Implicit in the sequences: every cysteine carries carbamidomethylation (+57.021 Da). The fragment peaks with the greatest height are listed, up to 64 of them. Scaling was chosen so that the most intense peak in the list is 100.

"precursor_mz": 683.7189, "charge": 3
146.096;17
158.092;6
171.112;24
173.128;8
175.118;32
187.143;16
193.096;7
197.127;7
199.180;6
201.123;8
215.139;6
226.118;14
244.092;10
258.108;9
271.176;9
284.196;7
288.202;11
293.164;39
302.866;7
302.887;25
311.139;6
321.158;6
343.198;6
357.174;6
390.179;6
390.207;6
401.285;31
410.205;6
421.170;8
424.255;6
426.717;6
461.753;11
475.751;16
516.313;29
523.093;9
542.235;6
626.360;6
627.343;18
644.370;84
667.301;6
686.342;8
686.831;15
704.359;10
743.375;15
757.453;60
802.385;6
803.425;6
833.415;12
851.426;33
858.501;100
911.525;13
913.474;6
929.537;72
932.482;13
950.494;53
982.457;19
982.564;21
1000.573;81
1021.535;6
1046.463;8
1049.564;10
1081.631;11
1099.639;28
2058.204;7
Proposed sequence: LK[+42.0106]QEYFVVAATLQDIIR (confidence 0.55); [+42.0106]-LKQEYFVVAATLQDIIR (confidence 0.40)
Observed mass: 2048.135 Da
Ions assigned (best match): 175.12 y1+; 288.20 y2+; 401.29 y3+; 516.31 y4+; 644.37 y5+; 757.45 y6+; 858.50 y7+; 929.54 y8+; 1000.57 y9+; 1099.64 y10+; 284.20 b2+; 704.36 b5+; 851.43 b6+; 950.49 b7+; 475.75 b7++; 1049.56 b8+; 158.09 y1-NH3+; 271.18 y2-NH3+; 626.36 y5-H2O+; 627.34 y5-NH3+; 911.53 y8-H2O+; 982.56 y9-H2O+; 1081.63 y10-H2O+; 686.34 b5-H2O+; 833.42 b6-H2O+; 932.48 b7-H2O+; 171.11 VA internal; 187.14 TL-CO internal; 197.13 TL-H2O internal; 215.14 TL internal; 244.09 QD internal; 258.11 QE internal; 311.14 YF internal; 343.20 TLQ internal; 357.17 LQD internal; 410.21 YFV internal; 421.17 QEY internal

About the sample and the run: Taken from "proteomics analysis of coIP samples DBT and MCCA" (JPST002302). organism=Mus musculus. Sample details: genotype: wild type; treatment: anti-DBT antibody pull-down. Protein digestion was performed with trypsin. How were the spectra acquired? On Q Exactive, using HCD.